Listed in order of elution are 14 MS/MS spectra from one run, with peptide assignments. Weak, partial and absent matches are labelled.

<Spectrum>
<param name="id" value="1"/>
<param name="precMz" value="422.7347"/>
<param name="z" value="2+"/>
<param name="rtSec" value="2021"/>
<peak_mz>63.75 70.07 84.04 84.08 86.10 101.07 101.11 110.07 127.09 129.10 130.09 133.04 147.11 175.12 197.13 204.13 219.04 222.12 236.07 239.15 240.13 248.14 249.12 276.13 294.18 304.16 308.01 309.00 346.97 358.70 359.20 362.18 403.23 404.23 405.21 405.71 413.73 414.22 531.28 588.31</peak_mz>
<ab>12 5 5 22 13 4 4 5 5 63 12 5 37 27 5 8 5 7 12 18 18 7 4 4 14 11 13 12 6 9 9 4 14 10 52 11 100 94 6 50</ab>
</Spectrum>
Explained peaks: 413.73 [parent-H2O²⁺]; 414.22 [parent-NH3²⁺]; 588.31 [y5]; 175.12 [y1]; 84.08 [imm(K-NH3)]; 240.13 [b2-NH3]; 239.15 [b2-H2O]; 403.23 [y3]; 304.16 [y2]; 358.70 [y6²⁺]; 531.28 [y4]; 84.04 [imm(E-H2O)]; 101.07 [a1]; 101.11 [imm(K)]
Peptide matches: {"QKGQVER": "99%"}
Modified residues: none
Precursor mass error: -1.7 ppm
Order taken from the database: none

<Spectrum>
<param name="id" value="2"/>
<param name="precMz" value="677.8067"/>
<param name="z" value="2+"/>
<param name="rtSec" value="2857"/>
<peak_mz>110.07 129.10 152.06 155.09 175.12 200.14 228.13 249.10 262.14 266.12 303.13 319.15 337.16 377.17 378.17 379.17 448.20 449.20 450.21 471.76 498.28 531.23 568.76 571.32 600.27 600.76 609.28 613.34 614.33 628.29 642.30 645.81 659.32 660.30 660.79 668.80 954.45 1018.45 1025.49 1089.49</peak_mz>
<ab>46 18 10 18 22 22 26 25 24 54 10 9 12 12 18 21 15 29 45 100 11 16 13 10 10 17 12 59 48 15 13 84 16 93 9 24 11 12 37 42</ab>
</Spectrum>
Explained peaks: 645.81 [parent-CH4SO²⁺]; 266.12 [b2]; 110.07 [imm(H)]; 1089.49 [y11]; 1025.49 [y11-CH4SO]; 249.10 [b2-NH3]; 668.80 [parent-H2O²⁺]; 175.12 [y1]; 600.76 [y12-NH3²⁺]; 1018.45 [y10]; 609.28 [y12²⁺]; 337.16 [b3]; 954.45 [y10-CH4SO]; 600.27 [y12-H2O²⁺]; 319.15 [b3-H2O]
Peptide matches: {"HQAGTM(+15.99)AMAHAGR": "75%", "HQAGTMAM(+15.99)AHAGR": "10%"}

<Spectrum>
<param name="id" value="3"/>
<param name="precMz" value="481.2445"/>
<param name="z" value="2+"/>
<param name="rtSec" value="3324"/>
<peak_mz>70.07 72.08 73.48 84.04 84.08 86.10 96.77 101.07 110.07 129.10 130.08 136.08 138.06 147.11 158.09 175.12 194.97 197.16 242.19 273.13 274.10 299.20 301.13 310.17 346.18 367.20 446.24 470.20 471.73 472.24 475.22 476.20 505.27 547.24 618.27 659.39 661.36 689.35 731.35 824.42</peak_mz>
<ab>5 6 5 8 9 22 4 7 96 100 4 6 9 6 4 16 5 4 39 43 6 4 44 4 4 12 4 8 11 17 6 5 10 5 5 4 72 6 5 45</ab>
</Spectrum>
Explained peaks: 110.07 [imm(H)]; 661.36 [y7]; 824.42 [y8]; 301.13 [b2]; 273.13 [a2]; 472.24 [parent-H2O²⁺]; 175.12 [y1]; 505.27 [y5]; 72.08 [imm(V)]; 136.08 [imm(Y)]; 158.09 [y1-NH3]
Peptide matches: {"HYGVTASAR": "98%"}
Modified residues: none
Precursor mass error: -3.4 ppm
Order taken from the database: G3-V4, T5-A8

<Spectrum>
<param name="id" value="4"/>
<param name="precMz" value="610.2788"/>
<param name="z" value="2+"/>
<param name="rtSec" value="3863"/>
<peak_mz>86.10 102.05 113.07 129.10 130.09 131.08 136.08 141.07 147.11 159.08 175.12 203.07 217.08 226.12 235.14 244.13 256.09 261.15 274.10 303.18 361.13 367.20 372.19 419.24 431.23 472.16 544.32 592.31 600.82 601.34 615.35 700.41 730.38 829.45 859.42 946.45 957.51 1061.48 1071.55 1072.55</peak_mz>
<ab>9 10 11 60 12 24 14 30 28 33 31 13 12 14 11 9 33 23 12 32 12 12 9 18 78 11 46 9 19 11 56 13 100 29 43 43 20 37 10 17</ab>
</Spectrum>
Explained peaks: 730.38 [y6]; 431.23 [y3]; 615.35 [y5]; 544.32 [y4]; 859.42 [y7]; 946.45 [y8]; 1061.48 [y9]; 256.09 [b3-H2O]; 159.08 [b2]; 303.18 [y2]; 175.12 [y1]; 141.07 [b2-H2O]; 131.08 [a2]; 203.07 [internal-DS]; 361.13 [b4]; 274.10 [b3]; 217.08 [internal-TD]; 472.16 [b5-H2O]; 102.05 [imm(E)]; 86.10 [imm(L/I)]
Peptide matches: {"GTDSEDAIQQR": "99%"}
Modified residues: none
Precursor mass error: -3.8 ppm
Order taken from the database: G1-T2

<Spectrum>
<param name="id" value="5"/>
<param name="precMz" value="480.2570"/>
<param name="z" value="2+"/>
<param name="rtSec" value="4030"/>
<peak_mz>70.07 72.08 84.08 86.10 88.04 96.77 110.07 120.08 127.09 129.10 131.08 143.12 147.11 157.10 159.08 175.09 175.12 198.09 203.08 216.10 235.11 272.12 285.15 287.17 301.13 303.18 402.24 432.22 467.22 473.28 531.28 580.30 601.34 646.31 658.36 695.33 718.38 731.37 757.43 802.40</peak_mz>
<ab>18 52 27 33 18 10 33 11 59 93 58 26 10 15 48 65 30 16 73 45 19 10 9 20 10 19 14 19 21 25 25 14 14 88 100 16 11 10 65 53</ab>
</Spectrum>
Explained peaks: 658.36 [y6]; 203.08 [b2]; 757.43 [y7]; 175.09 [a2]; 72.08 [imm(V)]; 175.12 [y1]; 473.28 [y4]; 303.18 [y2]; 601.34 [y5]; 402.24 [y3]; 285.15 [internal-VGQ]
Peptide matches: {"AMVGQAVQR": "99%"}
Modified residues: none
Precursor mass error: -2.5 ppm
Order taken from the database: A1-M2
Looks chimeric with: SAGVDVEAGR [z=2] - 159.08 [b2]; 216.10 [b3]; 432.22 [y4]; 531.28 [y5]; 646.31 [y6]; 802.40 [y8]

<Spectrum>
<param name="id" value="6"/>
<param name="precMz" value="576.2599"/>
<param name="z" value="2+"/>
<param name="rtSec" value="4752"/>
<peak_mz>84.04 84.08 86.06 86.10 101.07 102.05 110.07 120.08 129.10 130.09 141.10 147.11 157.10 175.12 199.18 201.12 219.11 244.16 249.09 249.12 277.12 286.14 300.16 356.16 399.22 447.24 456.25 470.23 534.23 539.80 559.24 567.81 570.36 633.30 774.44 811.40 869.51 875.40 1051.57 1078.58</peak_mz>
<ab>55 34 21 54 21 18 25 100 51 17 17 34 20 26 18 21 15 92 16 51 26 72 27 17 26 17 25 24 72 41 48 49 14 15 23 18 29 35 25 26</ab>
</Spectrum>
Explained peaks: 120.08 [imm(F)]; 534.23 [y4]; 84.04 [imm(E-H2O)]; 249.12 [a2]; 875.40 [y8]; 175.12 [y1]; 277.12 [b2]; 470.23 [y4-CH4SO]; 811.40 [y8-CH4SO]; 102.05 [imm(E)]; 633.30 [y5]
Peptide matches: {"FEGNAVPM(+15.99)DR": "90%"}
Modified residues: oxidation on M8
Precursor mass error: -2.1 ppm
Order taken from the database: F1-E2, G3-A5, P7-D9

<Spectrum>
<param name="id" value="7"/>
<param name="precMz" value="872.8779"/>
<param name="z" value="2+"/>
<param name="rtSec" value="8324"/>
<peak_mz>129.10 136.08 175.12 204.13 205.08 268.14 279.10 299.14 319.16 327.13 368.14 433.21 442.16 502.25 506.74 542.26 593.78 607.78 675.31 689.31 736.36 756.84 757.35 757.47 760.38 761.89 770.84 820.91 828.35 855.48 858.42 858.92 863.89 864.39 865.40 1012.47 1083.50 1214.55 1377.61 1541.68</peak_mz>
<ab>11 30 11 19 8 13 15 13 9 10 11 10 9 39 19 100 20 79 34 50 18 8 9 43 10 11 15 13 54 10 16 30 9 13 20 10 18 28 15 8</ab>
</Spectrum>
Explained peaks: 542.26 [b9²⁺]; 607.78 [b10²⁺]; 828.35 [b13²⁺]; 689.31 [b11²⁺]; 502.25 [b4]; 136.08 [imm(Y)]; 1214.55 [b10]; 865.40 [b7]; 506.74 [b8²⁺]; 1083.50 [b9]; 736.36 [b6]; 1377.61 [b11]; 770.84 [b12²⁺]; 279.10 [internal-YD]; 299.14 [internal-YY-CO]; 268.14 [b2]; 368.14 [y3]; 327.13 [internal-YY]; 433.21 [b7²⁺]; 1012.47 [b8]; 442.16 [internal-YYD]; 205.08 [y2]
Peptide matches: {"(-17.03)-QRPHPHEFAMYYDA": "99%"}
Modified residues: cyclisation to pyroglutamate on the N-terminus
Precursor mass error: -2.9 ppm
Order taken from the database: Q1-R2, P3-H4, P5-H6

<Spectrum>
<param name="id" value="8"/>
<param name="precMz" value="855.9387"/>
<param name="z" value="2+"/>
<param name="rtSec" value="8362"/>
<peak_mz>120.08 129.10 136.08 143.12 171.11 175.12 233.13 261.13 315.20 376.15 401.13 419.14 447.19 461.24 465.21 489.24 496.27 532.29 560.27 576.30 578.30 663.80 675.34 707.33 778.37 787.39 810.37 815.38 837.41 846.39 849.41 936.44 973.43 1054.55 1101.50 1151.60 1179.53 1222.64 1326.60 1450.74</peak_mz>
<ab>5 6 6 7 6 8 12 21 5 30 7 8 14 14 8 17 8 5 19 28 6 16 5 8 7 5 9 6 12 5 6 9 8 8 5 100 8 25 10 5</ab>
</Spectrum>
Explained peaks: 1151.60 [y12]; 376.15 [b3]; 576.30 [y12²⁺]; 1222.64 [y13]; 261.13 [b2]; 560.27 [b5]; 489.24 [b4]; 461.24 [a4]; 233.13 [a2]; 1054.55 [y11]; 496.27 [b5-CH4SO]; 143.12 [internal-AV-CO]; 129.10 [y1-H2O]; 171.11 [internal-AV]; 1450.74 [y15]; 315.20 [y3]; 787.39 [y8]
Peptide matches: {"M(+15.99)LDIAPPAVSANAEPAK": "90%"}
Modified residues: oxidation on M1
Precursor mass error: -1.7 ppm
Order taken from the database: M1-L2, P7-V9, S10-E14, P15-K17

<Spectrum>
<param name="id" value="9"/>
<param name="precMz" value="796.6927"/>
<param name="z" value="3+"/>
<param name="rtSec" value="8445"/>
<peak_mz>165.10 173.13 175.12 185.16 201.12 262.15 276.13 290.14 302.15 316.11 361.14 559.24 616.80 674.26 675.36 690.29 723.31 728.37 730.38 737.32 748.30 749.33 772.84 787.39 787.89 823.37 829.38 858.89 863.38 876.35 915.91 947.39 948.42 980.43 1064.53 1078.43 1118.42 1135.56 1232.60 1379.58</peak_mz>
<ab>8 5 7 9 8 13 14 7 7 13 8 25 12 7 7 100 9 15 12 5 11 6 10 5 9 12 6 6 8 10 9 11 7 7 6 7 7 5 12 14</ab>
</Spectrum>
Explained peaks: 316.11 [b3]; 823.37 [y15²⁺]; 772.84 [y14²⁺]; 915.91 [y17²⁺]; 723.31 [y13²⁺]; 863.38 [y7]; 175.12 [y1]; 980.43 [y18²⁺]; 858.89 [y16²⁺]
Peptide matches: {"AEDLENATVADATSHPNWSM(+15.99)GR": "90%"}
Modified residues: oxidation on M20
Precursor mass error: +4.8 ppm
Order taken from the database: A1-D3, A10-H15, P16-G21

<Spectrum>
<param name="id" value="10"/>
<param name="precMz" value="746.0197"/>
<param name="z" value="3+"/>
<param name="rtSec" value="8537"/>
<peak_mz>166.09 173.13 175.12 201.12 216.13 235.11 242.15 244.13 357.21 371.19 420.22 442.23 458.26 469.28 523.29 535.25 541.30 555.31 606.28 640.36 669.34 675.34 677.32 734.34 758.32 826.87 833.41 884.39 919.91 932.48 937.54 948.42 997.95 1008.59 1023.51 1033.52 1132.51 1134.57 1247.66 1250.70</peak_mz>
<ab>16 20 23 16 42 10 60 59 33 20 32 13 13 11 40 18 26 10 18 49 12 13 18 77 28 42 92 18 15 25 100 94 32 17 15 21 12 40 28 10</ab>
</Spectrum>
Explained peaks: 948.42 [y17²⁺]; 242.15 [b3]; 826.87 [y14²⁺]; 997.95 [y18²⁺]; 175.12 [y1]; 884.39 [y15²⁺]; 919.91 [y16²⁺]; 669.34 [y5]; 1132.51 [y9]; 469.28 [b6]
Peptide matches: {"AGIVGADGPTHQGQYDISYMR": "90%"}
Modified residues: none
Precursor mass error: -0.3 ppm
Order taken from the database: A1-I3, G8-Q12, G13-D16, I17-M20
Looks chimeric with: LQELAPPGAVQQLK [z=2] - 371.19 [b3]; 555.31 [b5]; 937.54 [y9]; 1250.70 [y12]

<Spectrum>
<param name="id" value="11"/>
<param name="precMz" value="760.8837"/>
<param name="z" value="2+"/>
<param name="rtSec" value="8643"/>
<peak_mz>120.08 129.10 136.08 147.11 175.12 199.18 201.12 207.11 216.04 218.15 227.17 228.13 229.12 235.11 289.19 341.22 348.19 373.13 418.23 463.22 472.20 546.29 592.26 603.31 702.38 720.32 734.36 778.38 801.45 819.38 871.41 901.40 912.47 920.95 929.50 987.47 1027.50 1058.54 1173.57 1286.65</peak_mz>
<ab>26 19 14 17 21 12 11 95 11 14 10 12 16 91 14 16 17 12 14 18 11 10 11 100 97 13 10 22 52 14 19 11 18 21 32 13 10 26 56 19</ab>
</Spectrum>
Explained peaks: 603.31 [y6]; 702.38 [y7]; 207.11 [a2]; 235.11 [b2]; 1173.57 [y11]; 801.45 [y8]; 929.50 [y9]; 1058.54 [y10]; 120.08 [imm(F)]; 129.10 [y1-H2O]; 1286.65 [y12]; 912.47 [y9-NH3]; 463.22 [b4]; 147.11 [y1]; 348.19 [b3]; 229.12 [internal-LD]; 418.23 [y4]; 218.15 [y2]; 289.19 [y3]; 819.38 [b7]; 720.32 [b6]; 373.13 [internal-DEQ]; 228.13 [internal-QV]; 592.26 [b5]; 201.12 [y2-NH3]; 472.20 [internal-DEQV]; 546.29 [y5]
Peptide matches: {"SFLDEQVVGQEAAK": "99%"}
Modified residues: none
Precursor mass error: +0.7 ppm
Order taken from the database: S1-F2

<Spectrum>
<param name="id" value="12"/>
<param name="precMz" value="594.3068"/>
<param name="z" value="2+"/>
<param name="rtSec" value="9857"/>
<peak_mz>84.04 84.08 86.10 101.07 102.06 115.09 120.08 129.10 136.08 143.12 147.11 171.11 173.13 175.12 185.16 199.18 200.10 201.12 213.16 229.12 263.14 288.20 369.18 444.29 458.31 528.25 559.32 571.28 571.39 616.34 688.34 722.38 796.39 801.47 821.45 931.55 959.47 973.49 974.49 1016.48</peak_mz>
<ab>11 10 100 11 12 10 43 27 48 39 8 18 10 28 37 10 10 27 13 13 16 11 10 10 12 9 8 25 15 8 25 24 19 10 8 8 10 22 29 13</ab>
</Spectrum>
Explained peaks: 86.10 [imm(L/I)]; 175.12 [y1]; 201.12 [a2]; 688.34 [y5]; 229.12 [b2]; 102.06 [imm(E)]; 84.04 [imm(E-H2O)]; 369.18 [b4-H2O]
Peptide matches: {"DIASIPETWR": "90%"}
Modified residues: none
Precursor mass error: +0.7 ppm
Order taken from the database: D1-I2, A3-I5, P6-W9

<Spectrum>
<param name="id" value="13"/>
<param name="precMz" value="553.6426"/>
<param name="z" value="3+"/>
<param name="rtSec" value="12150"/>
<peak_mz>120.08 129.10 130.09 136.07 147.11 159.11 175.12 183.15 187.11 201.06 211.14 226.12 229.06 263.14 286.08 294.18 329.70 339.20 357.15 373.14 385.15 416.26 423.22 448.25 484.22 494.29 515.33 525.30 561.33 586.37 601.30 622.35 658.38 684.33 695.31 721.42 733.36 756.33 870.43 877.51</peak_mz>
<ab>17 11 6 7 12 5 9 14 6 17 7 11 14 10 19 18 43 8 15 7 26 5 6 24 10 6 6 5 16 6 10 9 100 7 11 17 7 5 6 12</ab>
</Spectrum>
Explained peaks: 658.38 [y6]; 329.70 [y6²⁺]; 448.25 [y4]; 120.08 [imm(F)]; 561.33 [y5]; 183.15 [internal-LP-CO]; 226.12 [internal-PQ]; 601.30 [internal-PQLFD]; 175.12 [y1]; 339.20 [internal-PQL]; 211.14 [internal-LP]; 187.11 [b2]; 870.43 [b8-H2O]; 159.11 [a2]; 525.30 [b5]
Peptide matches: {"VSPQLFDTLPLSSVR": "90%"}
Modified residues: none
Precursor mass error: +1.2 ppm
Order taken from the database: V1-S2, P3-L5, F6-L9, S12-V14

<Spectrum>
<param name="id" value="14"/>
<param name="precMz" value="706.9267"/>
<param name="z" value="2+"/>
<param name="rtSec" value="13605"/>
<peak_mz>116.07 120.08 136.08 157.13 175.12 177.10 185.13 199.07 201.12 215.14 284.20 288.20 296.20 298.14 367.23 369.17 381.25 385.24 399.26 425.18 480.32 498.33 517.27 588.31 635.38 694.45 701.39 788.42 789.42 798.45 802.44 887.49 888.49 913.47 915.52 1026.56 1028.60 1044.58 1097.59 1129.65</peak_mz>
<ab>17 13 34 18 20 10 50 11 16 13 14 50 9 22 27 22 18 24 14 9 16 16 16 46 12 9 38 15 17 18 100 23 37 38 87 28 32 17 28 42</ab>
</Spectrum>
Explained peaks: 802.44 [y7]; 915.52 [y8]; 288.20 [y2]; 185.13 [b2]; 588.31 [y5]; 1129.65 [y10]; 701.39 [y6]; 1028.60 [y9]; 367.23 [b4-H2O]; 385.24 [b4]; 175.12 [y1]; 157.13 [a2]; 480.32 [b5-H2O]; 201.12 [internal-VT]; 517.27 [y4]; 498.33 [b5]; 399.26 [internal-LTIA]; 284.20 [b3]; 215.14 [internal-TL]; 694.45 [b7-H2O]
Peptide matches: {"LAVTLLTIANDIR": "99%"}
Modified residues: none
Precursor mass error: -0.7 ppm
Order taken from the database: L1-A2, N10-D11

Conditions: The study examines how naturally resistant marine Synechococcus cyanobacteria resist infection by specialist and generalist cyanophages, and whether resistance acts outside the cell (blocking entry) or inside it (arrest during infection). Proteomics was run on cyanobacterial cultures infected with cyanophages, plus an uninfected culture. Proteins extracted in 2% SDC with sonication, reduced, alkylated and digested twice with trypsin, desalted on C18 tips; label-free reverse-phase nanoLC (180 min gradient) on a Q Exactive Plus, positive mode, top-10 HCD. Conditions of this sample: organism: Synechococcus; treatment: cyanophage infection. Proteins were subjected to digestion with trypsin. Fragmentation method: HCD.